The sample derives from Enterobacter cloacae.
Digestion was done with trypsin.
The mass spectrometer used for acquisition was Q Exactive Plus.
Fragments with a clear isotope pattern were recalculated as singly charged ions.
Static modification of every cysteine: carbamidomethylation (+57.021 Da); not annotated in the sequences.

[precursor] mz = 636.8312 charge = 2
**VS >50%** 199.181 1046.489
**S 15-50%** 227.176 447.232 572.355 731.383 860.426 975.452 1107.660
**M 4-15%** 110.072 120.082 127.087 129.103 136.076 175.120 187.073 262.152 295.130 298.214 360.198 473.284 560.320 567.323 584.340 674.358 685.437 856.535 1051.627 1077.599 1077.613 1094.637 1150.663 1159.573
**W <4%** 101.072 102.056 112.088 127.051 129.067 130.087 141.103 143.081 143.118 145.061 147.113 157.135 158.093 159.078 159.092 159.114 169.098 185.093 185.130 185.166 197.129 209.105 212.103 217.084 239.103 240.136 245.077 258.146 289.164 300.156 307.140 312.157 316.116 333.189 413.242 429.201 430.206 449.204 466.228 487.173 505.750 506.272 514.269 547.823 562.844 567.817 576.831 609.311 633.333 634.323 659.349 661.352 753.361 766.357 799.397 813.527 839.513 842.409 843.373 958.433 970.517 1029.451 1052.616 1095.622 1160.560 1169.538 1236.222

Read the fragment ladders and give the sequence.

Neutral precursor mass: 1271.648 Da, from m/z 636.8312 at charge 2+.

y ions: C-terminus first, starting mass water plus a proton (19.018):
y1 175.120: +156.102 = R
y2 262.152: +87.032 = S
y3 333.189: +71.037 = A
y4 447.232: +114.043 = N
y5 560.320: +113.088 = L/I
y6 674.358: +114.038 = N
y7 731.383: +57.025 = G
y8 860.426: +129.043 = E
y9 975.452: +115.026 = D
y10 1046.489: +71.037 = A
y11 1159.573: +113.084 = L/I
Step from the final y ion to the whole peptide (MH+): 113.08 = L/I

The b-ion series, read from the N-terminus, with a start of 1.007 (one proton):
b2 227.176: +226.169 = a mass that would fit L/I + L/I
b3 298.214: +71.038 = A
b4 413.242: +115.028 = D

Result: LLADEGNINASR, 1271.647 Da (calculated). The mass differences alone cannot distinguish L from I.

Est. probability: 0.99
Peak labels:
ion	m/z
y(1)+	175.120
y(2)+	262.152
y(3)+	333.189
y(4)+	447.232
y(5)+	560.320
y(6)+	674.358
y(7)+	731.383
y(8)+	860.426
y(9)+	975.452
y(10)+	1046.489
y(11)+	1159.573
b(2)+	227.176
b(3)+	298.214
b(4)+	413.242
y(1)-NH3+	158.093
y(4)-NH3+	430.206
y(8)-H2O+	842.409
y(9)-NH3+	958.433
a(2)+	199.181
int. LA-CO	157.135
int. AS	159.078
int. LA	185.130
int. AD	187.073
int. DE-CO	217.084
int. DE	245.077
int. LAD	300.156
int. ADE	316.116
int. LADE	429.201
E immonium	102.056
R-NH3 immonium	112.088